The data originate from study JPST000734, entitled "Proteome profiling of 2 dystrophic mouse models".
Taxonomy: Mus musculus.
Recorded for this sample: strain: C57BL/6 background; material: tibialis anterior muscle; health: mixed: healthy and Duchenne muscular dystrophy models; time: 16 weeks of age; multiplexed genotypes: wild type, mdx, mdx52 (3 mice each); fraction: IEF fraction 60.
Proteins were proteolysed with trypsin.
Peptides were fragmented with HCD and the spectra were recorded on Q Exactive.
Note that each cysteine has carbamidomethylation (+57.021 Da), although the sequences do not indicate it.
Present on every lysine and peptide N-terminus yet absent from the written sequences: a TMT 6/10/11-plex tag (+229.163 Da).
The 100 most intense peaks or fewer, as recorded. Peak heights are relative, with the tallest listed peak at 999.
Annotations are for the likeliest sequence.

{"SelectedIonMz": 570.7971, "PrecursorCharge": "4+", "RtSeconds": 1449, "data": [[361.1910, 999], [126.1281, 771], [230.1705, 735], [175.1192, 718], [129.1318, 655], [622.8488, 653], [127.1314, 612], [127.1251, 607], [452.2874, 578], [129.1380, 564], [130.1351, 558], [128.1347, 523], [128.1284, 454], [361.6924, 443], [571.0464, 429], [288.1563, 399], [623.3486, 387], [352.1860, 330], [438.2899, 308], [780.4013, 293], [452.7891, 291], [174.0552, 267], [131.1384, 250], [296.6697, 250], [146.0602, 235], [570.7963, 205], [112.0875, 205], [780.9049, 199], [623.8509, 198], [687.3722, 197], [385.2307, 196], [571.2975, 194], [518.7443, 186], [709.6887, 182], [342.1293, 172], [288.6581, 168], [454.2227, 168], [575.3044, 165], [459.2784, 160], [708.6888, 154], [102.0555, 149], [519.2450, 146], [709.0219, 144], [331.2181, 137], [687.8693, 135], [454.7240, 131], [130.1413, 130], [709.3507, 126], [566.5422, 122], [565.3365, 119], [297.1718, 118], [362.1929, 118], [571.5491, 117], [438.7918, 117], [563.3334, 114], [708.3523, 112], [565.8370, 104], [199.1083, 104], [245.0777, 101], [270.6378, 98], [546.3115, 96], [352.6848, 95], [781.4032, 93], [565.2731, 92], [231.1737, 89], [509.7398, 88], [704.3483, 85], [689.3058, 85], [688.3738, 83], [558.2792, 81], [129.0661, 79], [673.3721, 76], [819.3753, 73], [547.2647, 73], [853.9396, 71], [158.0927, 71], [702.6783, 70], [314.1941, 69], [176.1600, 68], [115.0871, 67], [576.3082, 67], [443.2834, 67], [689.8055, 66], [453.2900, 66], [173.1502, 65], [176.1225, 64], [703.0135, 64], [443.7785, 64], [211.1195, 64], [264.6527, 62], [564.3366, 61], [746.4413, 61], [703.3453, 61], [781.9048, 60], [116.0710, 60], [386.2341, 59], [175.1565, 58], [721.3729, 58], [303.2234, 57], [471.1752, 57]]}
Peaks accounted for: immonium E (102.0555), immonium R-NH3 (112.0875), reporter ion (126.1281), reporter ion (127.1251), reporter ion (127.1314), reporter ion (128.1284), reporter ion (128.1347), reporter ion (129.1318), reporter ion (129.1380), reporter ion (130.1351), reporter ion (130.1413), reporter ion (131.1384), y1-NH3 (158.0927), y1 (175.1192), y1 M+1 (176.1225), intact tag (230.1705), intact tag M+1 (231.1737), int(ED) (245.0777), y4-NH3²⁺ (288.1563), y4-NH3²⁺ M+1 (288.6581), y4²⁺ (296.6697), y4²⁺ M+1 (297.1718), a1 (303.2234), y2-NH3 (314.1941), b1 (331.2181), int(PED) (342.1293), y5-H2O²⁺ (352.1860), y5-H2O²⁺ M+1 (352.6848), y5²⁺ (361.1910), y5²⁺ M+1 (361.6924), y5²⁺ M+2 (362.1929), y3-NH3 (385.2307), y3-NH3 M+1 (386.2341), b4-H2O²⁺ (443.2834), b4-NH3²⁺ (443.7785), b4²⁺ (452.2874), b4²⁺ M+1 (452.7891), b4²⁺ M+2 (453.2900), y7²⁺ (454.2227), y7²⁺ M+1 (454.7240), b2 (459.2784), int(PEDE) (471.1752), y8-H2O²⁺ (509.7398), y8²⁺ (518.7443), y8²⁺ M+1 (519.2450), b3 (546.3115), int(EW(+3.99)AR) (547.2647), b6²⁺ (565.3365), b6²⁺ M+1 (565.8370), prec-NH3⁴⁺ (566.5422), prec⁴⁺ (570.7963), prec⁴⁺ M+1 (571.0464), prec⁴⁺ M+2 (571.2975), prec⁴⁺ M+3 (571.5491), y4-NH3 (575.3044), y4-NH3 M+1 (576.3082), b7²⁺ (622.8488), b7²⁺ M+1 (623.3486), b7²⁺ M+2 (623.8509), b8²⁺ (687.3722), b8²⁺ M+1 (687.8693), b8²⁺ M+2 (688.3738), y11²⁺ (689.3058), y11²⁺ M+1 (689.8055), y5-NH3 (704.3483), y5 (721.3729), b10²⁺ (780.4013), b10²⁺ M+1 (780.9049), b10²⁺ M+2 (781.4032), b10²⁺ M+3 (781.9048), y6-NH3 (819.3753)
Peptide matches:
1. TQSKPEDEADEW(+3.99)ARR: 90%
Modified residues: oxidation to kynurenine on W12
Formula: C90[13C]8H156N26[15N]2O34
Monoisotopic mass: 2279.1548 Da
Cleavages seen: 10 of 14
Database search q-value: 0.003
Protein match: LIM domain-binding protein 3 (Ldb3, Q9JKS4)
Location: 249-263
Organism: Mus musculus
Residues whose order the peaks leave open: P5-E6, A9-D10, W12-R14